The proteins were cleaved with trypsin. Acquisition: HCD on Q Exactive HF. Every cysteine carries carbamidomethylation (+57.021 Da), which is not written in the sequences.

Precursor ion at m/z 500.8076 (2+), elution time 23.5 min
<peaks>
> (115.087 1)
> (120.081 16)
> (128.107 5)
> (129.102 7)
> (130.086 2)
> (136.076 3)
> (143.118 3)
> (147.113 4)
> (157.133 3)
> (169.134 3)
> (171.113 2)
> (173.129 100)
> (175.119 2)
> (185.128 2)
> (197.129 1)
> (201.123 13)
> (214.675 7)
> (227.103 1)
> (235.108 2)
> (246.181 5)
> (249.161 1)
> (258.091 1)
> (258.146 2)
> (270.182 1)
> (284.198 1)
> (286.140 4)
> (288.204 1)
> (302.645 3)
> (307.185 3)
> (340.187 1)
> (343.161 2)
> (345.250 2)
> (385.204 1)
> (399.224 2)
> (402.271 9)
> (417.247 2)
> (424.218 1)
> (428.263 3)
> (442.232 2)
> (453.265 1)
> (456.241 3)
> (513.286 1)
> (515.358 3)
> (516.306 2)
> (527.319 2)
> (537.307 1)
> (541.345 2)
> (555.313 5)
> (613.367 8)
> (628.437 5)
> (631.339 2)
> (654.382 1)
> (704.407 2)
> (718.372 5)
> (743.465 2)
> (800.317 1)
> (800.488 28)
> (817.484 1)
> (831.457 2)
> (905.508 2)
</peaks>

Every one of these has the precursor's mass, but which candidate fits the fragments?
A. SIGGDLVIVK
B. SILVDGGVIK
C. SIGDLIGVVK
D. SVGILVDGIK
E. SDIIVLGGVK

(C)
In terms of matched b and y ions, the counts are 6 for A, 3 for B, 10 for C, 1 for D and 2 for E.

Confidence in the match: 0.99
Fragment matches: 147.11 -> y1+; 246.18 -> y2+; 345.25 -> y3+; 402.27 -> y4+; 515.36 -> y5+; 628.44 -> y6+; 743.47 -> y7+; 800.49 -> y8+; 201.12 -> b2+; 258.15 -> b3+; 129.10 -> y1-H2O+; 130.09 -> y1-NH3+; 173.13 -> a2+; 143.12 -> int IG-CO; 171.11 -> int IG; 270.18 -> int IGV; 284.20 -> int LIG; 286.14 -> int IGD; 399.22 -> int IGDL